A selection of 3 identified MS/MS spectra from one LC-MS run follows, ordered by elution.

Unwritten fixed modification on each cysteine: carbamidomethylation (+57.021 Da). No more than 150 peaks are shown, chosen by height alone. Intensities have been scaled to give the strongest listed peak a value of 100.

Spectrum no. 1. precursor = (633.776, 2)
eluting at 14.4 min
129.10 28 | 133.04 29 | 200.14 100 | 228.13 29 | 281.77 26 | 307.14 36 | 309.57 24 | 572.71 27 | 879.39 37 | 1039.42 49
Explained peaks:
- y(1)-H2O, 129.10
- Imm-C(cam), 133.04
- a(2), 200.14
- b(2), 228.13
- y(2), 307.14
- y(7), 879.39
- y(8), 1039.42
Best candidate: NLCSLENECK
Certainty: 90%
Chemical formula: C49H83N15O20S2

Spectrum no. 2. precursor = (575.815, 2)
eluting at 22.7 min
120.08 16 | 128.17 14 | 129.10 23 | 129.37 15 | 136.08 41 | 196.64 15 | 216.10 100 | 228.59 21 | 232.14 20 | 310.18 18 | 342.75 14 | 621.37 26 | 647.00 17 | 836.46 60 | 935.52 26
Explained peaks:
- Imm-Y, 136.08
- b(2), 216.10
- y(2), 232.14
- y(5), 621.37
- y(7), 836.46
- y(8), 935.52
Best candidate: TNVSQYIIGR
Certainty: 90%
Chemical formula: C50H83N15O16

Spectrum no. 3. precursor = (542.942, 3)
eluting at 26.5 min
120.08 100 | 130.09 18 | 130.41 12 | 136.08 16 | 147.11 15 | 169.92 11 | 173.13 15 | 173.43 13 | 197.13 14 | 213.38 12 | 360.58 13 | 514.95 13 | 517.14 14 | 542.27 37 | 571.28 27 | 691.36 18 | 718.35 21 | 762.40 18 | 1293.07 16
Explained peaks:
- Imm-F, 120.08
- y(1)-NH3, 130.09
- y(1), 147.11
- b(5), 571.28
- y(6), 691.36
- b(6), 718.35
- y(7), 762.40
Best candidate: RIDADFFASESQIK
Certainty: 90%
Chemical formula: C72H111N19O24

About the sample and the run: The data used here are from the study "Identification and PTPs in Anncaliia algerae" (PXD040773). The sample was obtained from Anncaliia algerae. Sample conditions: material: purified polar tubes from germinated spores; extract: sequential extract: 2.5% SDS, then 2.5% SDS with 100 mM DTT. Peptides were generated by digestion with trypsin. For these measurements the instrument was Q Exactive HF and fragmentation was done by HCD.